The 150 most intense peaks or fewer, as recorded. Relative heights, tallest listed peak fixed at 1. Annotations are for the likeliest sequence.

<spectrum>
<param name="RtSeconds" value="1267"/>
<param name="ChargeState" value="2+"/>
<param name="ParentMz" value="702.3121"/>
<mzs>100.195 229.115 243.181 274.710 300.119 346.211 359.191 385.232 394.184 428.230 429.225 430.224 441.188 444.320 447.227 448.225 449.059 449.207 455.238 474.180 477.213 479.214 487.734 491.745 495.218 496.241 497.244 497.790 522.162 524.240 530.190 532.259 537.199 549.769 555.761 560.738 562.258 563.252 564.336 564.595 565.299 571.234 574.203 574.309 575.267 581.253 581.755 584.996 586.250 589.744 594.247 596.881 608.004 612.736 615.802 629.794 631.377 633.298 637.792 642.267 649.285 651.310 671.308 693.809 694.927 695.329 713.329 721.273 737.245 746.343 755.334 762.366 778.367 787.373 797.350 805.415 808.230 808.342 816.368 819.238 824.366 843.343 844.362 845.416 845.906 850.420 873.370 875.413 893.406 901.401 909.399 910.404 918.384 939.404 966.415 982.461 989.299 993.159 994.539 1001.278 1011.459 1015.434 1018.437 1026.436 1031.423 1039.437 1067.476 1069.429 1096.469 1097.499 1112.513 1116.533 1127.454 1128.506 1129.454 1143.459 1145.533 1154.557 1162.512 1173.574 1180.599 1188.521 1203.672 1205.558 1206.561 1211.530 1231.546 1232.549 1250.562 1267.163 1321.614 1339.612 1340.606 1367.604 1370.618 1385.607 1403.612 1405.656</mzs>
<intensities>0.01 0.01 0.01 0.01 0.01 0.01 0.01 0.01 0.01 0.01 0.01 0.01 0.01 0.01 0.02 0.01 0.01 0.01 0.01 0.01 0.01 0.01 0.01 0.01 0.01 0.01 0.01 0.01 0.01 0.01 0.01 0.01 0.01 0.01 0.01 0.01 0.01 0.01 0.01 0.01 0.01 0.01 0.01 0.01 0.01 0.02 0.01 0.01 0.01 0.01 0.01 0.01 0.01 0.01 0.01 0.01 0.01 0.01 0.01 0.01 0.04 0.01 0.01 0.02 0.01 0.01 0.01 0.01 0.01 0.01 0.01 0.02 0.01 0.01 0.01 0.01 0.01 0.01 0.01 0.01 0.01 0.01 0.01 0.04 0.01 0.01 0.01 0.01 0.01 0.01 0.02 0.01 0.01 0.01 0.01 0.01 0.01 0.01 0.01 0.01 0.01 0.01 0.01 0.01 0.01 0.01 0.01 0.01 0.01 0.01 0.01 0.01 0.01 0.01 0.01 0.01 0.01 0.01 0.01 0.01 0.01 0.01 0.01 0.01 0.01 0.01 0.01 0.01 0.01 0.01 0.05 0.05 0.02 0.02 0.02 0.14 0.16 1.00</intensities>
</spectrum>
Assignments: 447.227 (y4); 495.218 (b4); 562.258 (y5); 637.792 (y11^2); 649.285 (y6); 755.334 (b6); 762.366 (y7); 778.367 (b7-CH4SO); 909.399 (y8); 910.404 (y8+i); 982.461 (y9-CH4SO); 1403.612 (precursor)
Best hit: ELN(+0.98)HM(+15.99)LSDTGNR
How sure: 0.85
Alternative assignments: none of these [0.15]
Modifications: deamidation on N3 and oxidation on M5; Formula: C55H90N18O23S; Monoisotopic mass: 1402.6147 Da; Precursor error: -3.6 ppm; Matched intensity: 14%; Backbone bonds with an ion: 6 of 11; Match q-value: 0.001; Precursor neutral mass: 1402.610 Da

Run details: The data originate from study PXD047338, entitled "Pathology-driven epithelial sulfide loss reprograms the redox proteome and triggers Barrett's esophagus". Species sampled: Homo sapiens. Digestion of the proteins employed trypsin. Source instrument: timsTOF Pro 2.